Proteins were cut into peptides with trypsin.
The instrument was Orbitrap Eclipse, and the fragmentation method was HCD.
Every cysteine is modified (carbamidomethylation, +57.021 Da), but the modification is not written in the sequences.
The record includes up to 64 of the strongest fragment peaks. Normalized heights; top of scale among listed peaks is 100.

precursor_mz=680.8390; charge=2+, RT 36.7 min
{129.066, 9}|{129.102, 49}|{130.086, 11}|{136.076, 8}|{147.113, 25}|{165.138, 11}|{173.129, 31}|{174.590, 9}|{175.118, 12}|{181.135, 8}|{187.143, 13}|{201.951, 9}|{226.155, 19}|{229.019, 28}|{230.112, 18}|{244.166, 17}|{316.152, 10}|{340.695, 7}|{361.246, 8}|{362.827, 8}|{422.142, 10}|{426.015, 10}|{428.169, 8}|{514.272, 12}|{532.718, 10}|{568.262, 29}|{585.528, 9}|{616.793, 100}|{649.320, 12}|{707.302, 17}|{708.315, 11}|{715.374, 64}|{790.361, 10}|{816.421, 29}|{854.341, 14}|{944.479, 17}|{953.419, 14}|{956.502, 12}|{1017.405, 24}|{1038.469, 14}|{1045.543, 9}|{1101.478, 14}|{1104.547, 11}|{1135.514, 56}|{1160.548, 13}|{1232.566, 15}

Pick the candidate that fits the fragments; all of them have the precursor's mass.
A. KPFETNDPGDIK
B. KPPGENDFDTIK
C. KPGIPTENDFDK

B, sequence KPPGENDFDTIK.

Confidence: confident, 99%
What each peak is:
  147.113 y1
  361.246 y3
  1038.469 y9
  1135.514 y10
  568.262 y10^2
  1232.566 y11
  616.793 y11^2
  226.155 b2
  1101.478 b10
  129.102 y1-18
  130.086 y1-17